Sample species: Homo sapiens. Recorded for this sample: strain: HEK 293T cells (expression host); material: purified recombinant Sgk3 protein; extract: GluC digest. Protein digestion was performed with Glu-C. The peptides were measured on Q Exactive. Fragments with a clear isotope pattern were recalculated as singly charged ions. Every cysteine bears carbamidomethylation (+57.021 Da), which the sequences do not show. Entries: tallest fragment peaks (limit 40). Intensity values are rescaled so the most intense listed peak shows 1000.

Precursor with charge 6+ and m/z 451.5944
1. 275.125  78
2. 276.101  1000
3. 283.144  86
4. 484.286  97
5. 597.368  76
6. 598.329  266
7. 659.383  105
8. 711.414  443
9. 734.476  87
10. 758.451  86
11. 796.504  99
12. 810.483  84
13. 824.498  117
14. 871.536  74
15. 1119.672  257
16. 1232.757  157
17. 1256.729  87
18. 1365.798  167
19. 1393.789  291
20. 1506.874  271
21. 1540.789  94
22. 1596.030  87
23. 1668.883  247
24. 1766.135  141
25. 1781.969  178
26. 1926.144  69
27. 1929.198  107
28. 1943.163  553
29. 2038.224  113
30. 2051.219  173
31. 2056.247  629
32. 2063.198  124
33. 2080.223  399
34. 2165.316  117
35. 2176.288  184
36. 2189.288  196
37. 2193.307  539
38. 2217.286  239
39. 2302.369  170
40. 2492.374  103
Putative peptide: VILRVDNIIKAAPRKRVPDHHPC
Est. probability: 90%
Alternative assignments: none
Modified residues: only the fixed ones
Chemical formula: C119H202N40O30S
Calculated mass: 2703.5231 Da
Bonds covered: 6 of 22
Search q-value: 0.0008
Protein match: T-complex protein 1 subunit beta (CCT2, P78371)
Species: Homo sapiens
Precursor neutral mass: 2703.523 Da
Annotation: y2 276.101; y13 1540.789; y14 1668.883; y15 1781.969; y21 2492.374; b7 810.483; internal LRVD 484.286; internal PRKRVP 734.476